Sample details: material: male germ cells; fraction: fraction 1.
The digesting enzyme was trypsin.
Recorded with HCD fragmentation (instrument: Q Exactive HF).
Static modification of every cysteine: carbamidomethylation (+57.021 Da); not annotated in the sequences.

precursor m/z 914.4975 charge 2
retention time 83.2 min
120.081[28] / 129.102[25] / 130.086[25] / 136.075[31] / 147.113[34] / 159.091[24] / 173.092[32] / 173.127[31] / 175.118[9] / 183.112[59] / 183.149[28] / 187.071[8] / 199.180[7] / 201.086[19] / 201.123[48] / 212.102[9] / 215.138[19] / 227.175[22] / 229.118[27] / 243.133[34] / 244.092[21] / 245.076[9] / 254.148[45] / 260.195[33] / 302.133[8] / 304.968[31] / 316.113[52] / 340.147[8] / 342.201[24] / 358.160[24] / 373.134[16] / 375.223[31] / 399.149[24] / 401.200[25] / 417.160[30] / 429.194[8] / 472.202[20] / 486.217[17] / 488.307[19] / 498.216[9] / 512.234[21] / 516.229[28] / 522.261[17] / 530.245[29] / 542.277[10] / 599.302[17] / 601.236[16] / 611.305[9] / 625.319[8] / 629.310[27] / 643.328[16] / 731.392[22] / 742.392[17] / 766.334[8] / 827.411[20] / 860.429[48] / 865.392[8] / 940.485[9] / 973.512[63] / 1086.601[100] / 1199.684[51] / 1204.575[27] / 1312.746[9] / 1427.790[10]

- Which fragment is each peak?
  147.113 [y1 +K]; 260.195 [y2 +I]; 375.223 [y3 +D]; 488.307 [y4 +L]; 731.392 [y6 +NE]; 860.429 [y7 +E]; 973.512 [y8 +I]; 1086.601 [y9 +L]; 1199.684 [y10 +I]; 1312.746 [y11 +L]; 1427.790 [y12 +D]; 201.123 [b2 +VT]; 401.200 [b4 +AE]; 516.229 [b5 +D]; 629.310 [b6 +L]; 742.392 [b7 +I]; 129.102 [y1-H2O]; 130.086 [y1-NH3]; 183.112 [b2-H2O]; 254.148 [b3-H2O]; 498.216 [b5-H2O]; 611.305 [b6-H2O]; 173.127 [a2]; 173.092 [internal-TA]; 199.180 [internal-LI-CO]; 201.086 [internal-AE]; 215.138 [internal-IE-CO]; 227.175 [internal-LI]; 229.118 [internal-DL]; 243.133 [internal-IE]; 244.092 [internal-EN]; 245.076 [internal-ED]; 302.133 [internal-TAE]; 316.113 [internal-AED]; 340.147 [internal-EDL-H2O]; 342.201 [internal-DLI]; 358.160 [internal-EDL]; 373.134 [internal-ENE]; 417.160 [internal-TAED]; 429.194 [internal-AEDL]; 472.202 [internal-NELD]; 486.217 [internal-IENE]

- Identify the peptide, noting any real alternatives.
  VTAEDLILIENELDIK (confident, 99%)